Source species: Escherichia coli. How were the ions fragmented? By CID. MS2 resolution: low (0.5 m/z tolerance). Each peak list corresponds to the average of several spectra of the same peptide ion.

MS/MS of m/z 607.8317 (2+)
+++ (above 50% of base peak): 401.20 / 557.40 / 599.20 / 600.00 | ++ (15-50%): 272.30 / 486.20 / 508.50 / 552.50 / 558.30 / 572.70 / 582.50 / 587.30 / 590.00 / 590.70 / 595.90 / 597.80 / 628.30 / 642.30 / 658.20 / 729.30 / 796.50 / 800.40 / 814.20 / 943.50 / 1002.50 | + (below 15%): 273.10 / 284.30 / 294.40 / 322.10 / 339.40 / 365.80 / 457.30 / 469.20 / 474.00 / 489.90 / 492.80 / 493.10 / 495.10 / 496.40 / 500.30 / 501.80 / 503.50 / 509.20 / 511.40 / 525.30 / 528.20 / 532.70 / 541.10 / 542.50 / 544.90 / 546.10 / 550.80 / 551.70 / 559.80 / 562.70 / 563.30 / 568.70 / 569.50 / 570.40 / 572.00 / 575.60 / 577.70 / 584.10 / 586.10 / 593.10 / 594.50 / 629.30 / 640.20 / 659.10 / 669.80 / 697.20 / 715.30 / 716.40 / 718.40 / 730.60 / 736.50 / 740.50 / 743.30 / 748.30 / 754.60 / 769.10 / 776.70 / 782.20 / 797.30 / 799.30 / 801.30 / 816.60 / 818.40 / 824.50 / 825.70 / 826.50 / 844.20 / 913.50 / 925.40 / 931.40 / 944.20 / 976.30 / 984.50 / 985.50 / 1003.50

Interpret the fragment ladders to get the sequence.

For the precursor at m/z 607.8317 in charge state 2+, the neutral mass is 1213.649 Da.

y-ion ladder, read starting at the C-terminus, from H2O plus a proton (19.018):
y2 272.30: +253.28 = possibly P + R
y3 401.20: +128.90 = E
y4 500.30: +99.10 = V
y5 557.40: +57.10 = G
y6 628.30: +70.90 = A
y7 729.30: +101.00 = T
y8 800.40: +71.10 = A
y9 931.40: +131.00 = M
y10 1002.50: +71.10 = A
How far from the last y ion to MH+? 212.16 = possibly D + P, or L/I + V

Here is the b series, read from the N-terminus and starting from a proton (1.007):
b ion 284.30: +283.29 = possibly P + W
b ion 486.20: +201.90 = possibly A + M, or C + V, or D + S, or T + T
b ion 587.30: +101.10 = T
b ion 715.30: +128.00 = possibly K/Q, or A + G
b ion 943.50: +228.20 = possibly D + L/I, or E + V, or M + P, or N + N
Beyond the last b ion, up to the whole peptide (MH+, less water): 253.15 = possibly P + R

Result: [212.16]AMATAGVE[253.28], incomplete where a mass is shown.

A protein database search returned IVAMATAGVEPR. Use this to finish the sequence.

IV accounts for the 212.16 gap (calc. 212.152).
PR accounts for the 253.28 gap (calc. 253.154).
Whole peptide: calculated 1213.649 Da, measured 1213.649.

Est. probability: 99%
Identified fragments:
m/z 272.30: y2
m/z 284.30: b3
m/z 401.20: y3
m/z 486.20: b5
m/z 500.30: y4
m/z 501.80: y10^2
m/z 557.40: y5
m/z 558.30: y5+i
m/z 587.30: b6
m/z 599.20: precursor-H2O^2
m/z 628.30: y6
m/z 629.30: y6+i
m/z 715.30: b8
m/z 729.30: y7
m/z 796.50: b9-H2O
m/z 800.40: y8
m/z 801.30: y8+i
m/z 925.40: b10-H2O
m/z 931.40: y9
m/z 943.50: b10
m/z 984.50: y10-H2O
m/z 1002.50: y10
m/z 1003.50: y10+i